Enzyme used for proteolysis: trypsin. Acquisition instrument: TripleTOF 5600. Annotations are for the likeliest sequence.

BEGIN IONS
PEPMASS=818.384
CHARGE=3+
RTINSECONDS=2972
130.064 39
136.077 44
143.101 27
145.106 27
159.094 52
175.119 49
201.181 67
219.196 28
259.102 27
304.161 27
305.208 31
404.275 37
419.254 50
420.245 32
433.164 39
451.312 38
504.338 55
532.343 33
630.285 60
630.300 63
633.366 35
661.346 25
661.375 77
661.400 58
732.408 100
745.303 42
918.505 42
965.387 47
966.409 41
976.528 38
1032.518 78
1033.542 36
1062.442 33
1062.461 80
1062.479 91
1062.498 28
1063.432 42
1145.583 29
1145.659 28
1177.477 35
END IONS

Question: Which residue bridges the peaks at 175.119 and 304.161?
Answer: For a gap of 129.042, the match is glutamate (E), with residue mass 129.043.

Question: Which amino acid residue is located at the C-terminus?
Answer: It is arginine (R).

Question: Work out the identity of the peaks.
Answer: 175.119 is y1; 304.161 is y2; 630.285 is y4; 745.303 is y5; 965.387 is y7; 1062.461 is y8; 1177.477 is y9; 419.254 is b1; 532.343 is b2; 661.375 is b3; 732.408 is b4; 918.505 is b5; 504.338 is a2; 136.077 is immonium Y; 159.094 is immonium W

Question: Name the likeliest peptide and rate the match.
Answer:
  [iTRAQ8plex]-NLEAWGGLMDPGYN[Deamidated]YYER, 0.98

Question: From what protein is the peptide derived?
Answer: PLAT domain-containing protein (Ahy_A10g050261, A0A445B8Z9), residues 78 to 95; number of other genes with the same peptide: 1.

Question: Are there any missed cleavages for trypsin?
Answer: No missed sites.